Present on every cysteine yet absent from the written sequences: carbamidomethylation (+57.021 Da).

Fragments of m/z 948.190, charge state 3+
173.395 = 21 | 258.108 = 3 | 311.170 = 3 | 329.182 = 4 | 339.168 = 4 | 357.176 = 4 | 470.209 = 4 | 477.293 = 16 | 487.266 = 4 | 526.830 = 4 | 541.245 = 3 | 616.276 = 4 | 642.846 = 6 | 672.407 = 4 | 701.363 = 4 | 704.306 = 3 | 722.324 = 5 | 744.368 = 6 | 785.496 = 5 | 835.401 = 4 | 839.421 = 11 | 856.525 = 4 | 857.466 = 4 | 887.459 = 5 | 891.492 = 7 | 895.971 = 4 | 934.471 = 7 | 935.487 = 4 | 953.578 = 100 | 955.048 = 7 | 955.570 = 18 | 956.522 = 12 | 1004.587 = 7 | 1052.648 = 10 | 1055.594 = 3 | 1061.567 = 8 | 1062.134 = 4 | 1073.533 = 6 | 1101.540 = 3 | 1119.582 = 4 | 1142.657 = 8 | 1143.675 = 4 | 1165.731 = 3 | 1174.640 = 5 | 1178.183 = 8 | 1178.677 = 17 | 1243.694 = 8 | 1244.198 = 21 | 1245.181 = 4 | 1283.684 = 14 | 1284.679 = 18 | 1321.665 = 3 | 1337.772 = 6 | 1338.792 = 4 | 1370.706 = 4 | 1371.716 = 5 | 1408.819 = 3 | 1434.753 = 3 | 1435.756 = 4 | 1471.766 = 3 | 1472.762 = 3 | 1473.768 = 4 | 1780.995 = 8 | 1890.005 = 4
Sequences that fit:
  EAGVMAYLVKPFQAGDLVPAIELALAR (99%)
Theoretical neutral mass: 2841.5463 Da
Explained intensity: 63%
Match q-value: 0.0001
Measured neutral mass: 2841.548 Da
Fragment matches: 258.108 (b3), 329.182 (a4), 339.168 (b4-H2O), 357.176 (b4), 470.209 (b5-H2O), 477.293 (y9(2+)), 526.830 (y10(2+)), 541.245 (b6-H2O), 616.276 (PFQAGD internal), 672.407 (y6), 704.306 (b7-H2O), 722.324 (b7), 785.496 (y7), 835.401 (b8), 839.421 (b16(2+)), 856.525 (y8), 887.459 (b17-NH3(2+)), 895.971 (b17(2+)), 934.471 (b9), 953.578 (y9), 955.048 (y18(2+)), 1004.587 (y19(2+)), 1052.648 (y10), 1142.657 (y21(2+)), 1165.731 (y11), 1178.183 (y22(2+)), 1178.677 (y22(2+) 13C), 1243.694 (y23(2+)), 1244.198 (y23(2+) 13C), 1337.772 (y13), 1408.819 (y14), 1434.753 (b13), 1435.756 (b13 13C), 1780.995 (y17), 1890.005 (b18)

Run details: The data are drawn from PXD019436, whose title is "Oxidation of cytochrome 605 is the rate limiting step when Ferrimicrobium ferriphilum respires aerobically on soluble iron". The biological material was derived from Ferrimicrobium acidiphilum DSM 19497. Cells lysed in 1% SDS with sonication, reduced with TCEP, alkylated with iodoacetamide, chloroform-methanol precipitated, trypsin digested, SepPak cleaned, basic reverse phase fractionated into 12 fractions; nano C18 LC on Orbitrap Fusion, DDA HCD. Sample details: run type: fraction series; strain: DSM 19497; material: cells; fraction: basic reverse phase fraction 06. Digested with trypsin. How were the spectra acquired? On Orbitrap Fusion, using HCD.